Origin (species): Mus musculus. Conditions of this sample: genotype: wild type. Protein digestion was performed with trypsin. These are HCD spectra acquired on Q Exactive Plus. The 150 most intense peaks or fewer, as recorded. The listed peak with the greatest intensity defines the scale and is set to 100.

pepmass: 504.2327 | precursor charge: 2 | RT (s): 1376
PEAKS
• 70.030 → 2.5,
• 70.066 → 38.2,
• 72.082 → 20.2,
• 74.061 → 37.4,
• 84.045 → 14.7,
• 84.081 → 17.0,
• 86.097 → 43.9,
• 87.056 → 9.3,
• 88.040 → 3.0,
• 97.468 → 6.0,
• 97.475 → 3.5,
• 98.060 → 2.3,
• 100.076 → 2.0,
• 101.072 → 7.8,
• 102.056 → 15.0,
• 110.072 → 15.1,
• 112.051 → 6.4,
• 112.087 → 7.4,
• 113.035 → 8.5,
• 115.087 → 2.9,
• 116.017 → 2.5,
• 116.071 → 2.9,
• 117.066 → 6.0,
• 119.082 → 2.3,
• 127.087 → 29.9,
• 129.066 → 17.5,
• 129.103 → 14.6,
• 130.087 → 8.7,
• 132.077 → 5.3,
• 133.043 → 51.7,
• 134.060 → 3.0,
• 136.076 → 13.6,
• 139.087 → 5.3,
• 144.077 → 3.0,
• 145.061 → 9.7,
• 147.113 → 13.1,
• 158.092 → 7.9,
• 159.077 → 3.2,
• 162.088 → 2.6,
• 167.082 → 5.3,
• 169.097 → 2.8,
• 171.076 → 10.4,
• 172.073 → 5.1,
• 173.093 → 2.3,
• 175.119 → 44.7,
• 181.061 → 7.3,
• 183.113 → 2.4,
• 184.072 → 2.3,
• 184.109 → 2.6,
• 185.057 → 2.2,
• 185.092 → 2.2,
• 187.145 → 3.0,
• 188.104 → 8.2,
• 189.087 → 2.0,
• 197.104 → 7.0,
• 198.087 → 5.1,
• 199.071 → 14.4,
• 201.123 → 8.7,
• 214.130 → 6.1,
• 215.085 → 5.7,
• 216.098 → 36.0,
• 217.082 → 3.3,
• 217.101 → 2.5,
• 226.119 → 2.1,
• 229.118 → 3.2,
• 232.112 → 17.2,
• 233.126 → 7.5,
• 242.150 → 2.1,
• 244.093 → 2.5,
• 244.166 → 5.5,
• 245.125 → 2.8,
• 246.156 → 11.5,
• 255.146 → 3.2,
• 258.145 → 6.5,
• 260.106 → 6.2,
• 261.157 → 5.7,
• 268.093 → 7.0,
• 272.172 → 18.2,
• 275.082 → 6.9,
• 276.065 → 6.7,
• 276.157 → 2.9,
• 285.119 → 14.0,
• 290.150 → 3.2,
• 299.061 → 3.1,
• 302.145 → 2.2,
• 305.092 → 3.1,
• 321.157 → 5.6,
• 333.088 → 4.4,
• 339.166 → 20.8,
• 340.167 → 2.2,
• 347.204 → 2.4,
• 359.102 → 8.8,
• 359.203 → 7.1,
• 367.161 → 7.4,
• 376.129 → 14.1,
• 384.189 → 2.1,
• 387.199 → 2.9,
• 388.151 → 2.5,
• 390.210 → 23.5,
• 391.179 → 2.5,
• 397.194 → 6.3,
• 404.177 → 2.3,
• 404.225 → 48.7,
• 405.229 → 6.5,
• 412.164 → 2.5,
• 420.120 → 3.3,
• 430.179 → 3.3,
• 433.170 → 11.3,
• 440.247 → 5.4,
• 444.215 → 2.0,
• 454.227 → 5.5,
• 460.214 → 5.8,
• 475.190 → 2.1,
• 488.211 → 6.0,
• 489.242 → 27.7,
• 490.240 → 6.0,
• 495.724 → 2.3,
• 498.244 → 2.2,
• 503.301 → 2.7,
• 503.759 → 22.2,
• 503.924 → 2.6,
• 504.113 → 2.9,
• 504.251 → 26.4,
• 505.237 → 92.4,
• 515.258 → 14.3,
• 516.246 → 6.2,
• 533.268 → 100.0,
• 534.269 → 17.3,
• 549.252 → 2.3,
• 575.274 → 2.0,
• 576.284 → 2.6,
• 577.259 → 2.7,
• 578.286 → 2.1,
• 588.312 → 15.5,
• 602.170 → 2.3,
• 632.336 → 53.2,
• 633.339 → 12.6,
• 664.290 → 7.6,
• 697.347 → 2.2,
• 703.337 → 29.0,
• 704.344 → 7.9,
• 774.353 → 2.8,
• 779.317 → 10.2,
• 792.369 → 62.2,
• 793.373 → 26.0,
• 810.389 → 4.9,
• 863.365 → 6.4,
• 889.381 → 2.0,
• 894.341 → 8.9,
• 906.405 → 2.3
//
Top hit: TNC(+57.02)VEGTAR [confident]
Formula: C38H66N14O16S
Intensity explained: 42%
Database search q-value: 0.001
Observed mass: 1006.451 Da
Order not fixed by the main ion series: none
Peak identities: y5 (533.268) | y7 (792.369) | y6 (632.336) | imm(C(cam)) (133.043) | y4 (404.225) | y1 (175.119) | a1 (74.061) | b2 (216.098) | y7 iso1 (793.373) | imm(V) (72.082) | y5 iso1 (534.269) | imm(E) (102.056) | imm(E-H2O) (84.045) | b2-NH3 (199.071) | y5-H2O (515.258) | b3 (376.129) | y6 iso1 (633.339) | y2 (246.156) | imm(N) (87.056) | b3-NH3 (359.102) | a2 (188.104) | y1-NH3 (158.092) | imm(R-NH3) (112.087) | y4 iso1 (405.229) | y5-NH3 (516.246) | b2-H2O (198.087) | y4-NH3 (387.199) | y7-H2O (774.353) | b2 iso1 (217.101) | y3 (347.204) | y8 (906.405) | parent-NH3^2+ (495.724) | y8-NH3 (889.381)